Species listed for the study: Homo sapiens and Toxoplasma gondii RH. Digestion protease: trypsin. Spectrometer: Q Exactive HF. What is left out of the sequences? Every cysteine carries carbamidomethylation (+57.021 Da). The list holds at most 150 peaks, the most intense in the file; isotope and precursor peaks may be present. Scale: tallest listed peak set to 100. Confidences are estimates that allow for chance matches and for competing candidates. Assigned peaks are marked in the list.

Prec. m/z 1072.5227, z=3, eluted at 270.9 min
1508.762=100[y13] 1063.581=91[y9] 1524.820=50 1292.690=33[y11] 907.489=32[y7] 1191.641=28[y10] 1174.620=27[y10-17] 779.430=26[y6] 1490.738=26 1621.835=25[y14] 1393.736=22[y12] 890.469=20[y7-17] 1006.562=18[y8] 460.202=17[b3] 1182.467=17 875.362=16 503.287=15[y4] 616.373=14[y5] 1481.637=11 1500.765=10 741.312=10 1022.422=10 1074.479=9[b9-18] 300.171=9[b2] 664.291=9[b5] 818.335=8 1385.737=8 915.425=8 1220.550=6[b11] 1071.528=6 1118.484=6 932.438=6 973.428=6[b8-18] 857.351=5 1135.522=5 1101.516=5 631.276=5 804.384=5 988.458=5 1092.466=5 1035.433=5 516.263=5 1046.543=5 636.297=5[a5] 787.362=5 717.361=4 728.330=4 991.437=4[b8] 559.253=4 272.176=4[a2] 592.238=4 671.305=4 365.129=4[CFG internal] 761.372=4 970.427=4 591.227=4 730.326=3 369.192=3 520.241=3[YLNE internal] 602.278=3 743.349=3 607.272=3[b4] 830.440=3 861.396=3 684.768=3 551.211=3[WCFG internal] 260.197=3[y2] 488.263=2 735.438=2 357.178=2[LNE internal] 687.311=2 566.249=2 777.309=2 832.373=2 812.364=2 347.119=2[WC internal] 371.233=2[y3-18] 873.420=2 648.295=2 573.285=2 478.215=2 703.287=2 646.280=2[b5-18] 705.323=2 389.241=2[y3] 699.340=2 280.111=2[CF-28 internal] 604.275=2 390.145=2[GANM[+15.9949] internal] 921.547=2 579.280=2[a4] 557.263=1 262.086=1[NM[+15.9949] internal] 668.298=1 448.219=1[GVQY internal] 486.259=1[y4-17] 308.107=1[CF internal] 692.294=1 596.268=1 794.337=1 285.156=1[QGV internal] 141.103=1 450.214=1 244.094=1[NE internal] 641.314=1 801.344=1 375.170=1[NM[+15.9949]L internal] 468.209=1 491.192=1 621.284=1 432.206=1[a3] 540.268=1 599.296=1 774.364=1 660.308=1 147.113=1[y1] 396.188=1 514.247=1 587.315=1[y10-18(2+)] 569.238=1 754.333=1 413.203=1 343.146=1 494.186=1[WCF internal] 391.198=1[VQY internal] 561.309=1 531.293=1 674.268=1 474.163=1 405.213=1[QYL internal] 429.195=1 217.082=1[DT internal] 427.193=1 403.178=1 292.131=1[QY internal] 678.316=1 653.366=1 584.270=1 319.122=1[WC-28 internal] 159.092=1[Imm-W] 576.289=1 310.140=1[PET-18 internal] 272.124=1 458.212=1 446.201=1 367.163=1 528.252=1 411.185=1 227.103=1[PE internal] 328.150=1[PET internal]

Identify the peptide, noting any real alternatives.
IWCFGPETTGANM[+15.9949]LIDTTQGVQYLNEIK
Match probability: 99%

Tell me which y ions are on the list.
y1, y2, y3, y4, y5, y6, y7, y8, y9, y10, y11, y12, y13 and y14.

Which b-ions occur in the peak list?
b2, b3, b4, b5, b8 and b11.

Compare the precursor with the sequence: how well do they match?
With a calculated m/z of 1072.5178, the error comes to +4.6 ppm.

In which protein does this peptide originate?
Elongation factor 2, putative (BN1205_043820, B6KID3, Toxoplasma gondii), residues 623 to 650.